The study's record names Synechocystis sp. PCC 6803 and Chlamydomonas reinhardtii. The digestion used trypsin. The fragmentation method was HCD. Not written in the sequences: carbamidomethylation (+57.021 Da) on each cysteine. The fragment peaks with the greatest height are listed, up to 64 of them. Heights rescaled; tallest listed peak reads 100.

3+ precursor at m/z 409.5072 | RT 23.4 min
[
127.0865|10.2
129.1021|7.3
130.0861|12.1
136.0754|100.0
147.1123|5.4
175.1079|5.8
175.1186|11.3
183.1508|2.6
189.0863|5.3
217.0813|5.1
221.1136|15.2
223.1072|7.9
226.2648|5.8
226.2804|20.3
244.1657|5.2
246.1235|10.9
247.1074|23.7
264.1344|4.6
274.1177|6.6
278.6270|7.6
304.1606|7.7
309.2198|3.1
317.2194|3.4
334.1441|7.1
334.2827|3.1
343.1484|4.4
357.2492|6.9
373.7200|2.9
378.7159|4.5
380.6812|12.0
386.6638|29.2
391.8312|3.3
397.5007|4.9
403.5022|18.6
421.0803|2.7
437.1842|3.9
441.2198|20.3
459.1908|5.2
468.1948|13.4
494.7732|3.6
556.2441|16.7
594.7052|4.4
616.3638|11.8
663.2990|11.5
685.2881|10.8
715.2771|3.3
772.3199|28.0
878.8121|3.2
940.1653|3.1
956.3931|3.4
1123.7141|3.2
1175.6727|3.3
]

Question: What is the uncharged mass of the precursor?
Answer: Mass (neutral) 1225.500 Da, computed as (m/z − 1.00728) × 3.

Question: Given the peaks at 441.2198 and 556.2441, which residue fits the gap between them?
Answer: Delta = 115.0243; match: aspartate (D) (residue mass 115.0269).

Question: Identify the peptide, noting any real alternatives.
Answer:
1. QYYSEDHER (almost certain, 99%)

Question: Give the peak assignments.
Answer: 136.0754 (Imm-Y) | 386.6638 (y6^2+) | 772.3199 (y6) | 441.2198 (y3) | 403.5022 (precursor-H2O^3+) | 556.2441 (y4) | 221.1136 (y3^2+) | 468.1948 (y7^2+) | 175.1186 (y1) | 685.2881 (y5) | 304.1606 (y2) | 278.6270 (y4^2+) | 334.1441 (y5-H2O^2+) | 274.1177 (b2-H2O) | 189.0863 (internal SE-CO) | 459.1908 (y7-H2O^2+) | 217.0813 (internal SE) | 264.1344 (a2) | 343.1484 (y5^2+) | 437.1842 (b3-H2O)

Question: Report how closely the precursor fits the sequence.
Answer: That is an error of -0.2 ppm, since the calculated m/z is 409.5073.

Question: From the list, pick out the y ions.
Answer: y1, y2, y3, y4, y5, y6 and y7.

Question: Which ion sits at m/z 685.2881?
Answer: The identity of the m/z 685.2881 peak is y5: the last 5 residues (EDHER), charge 1+.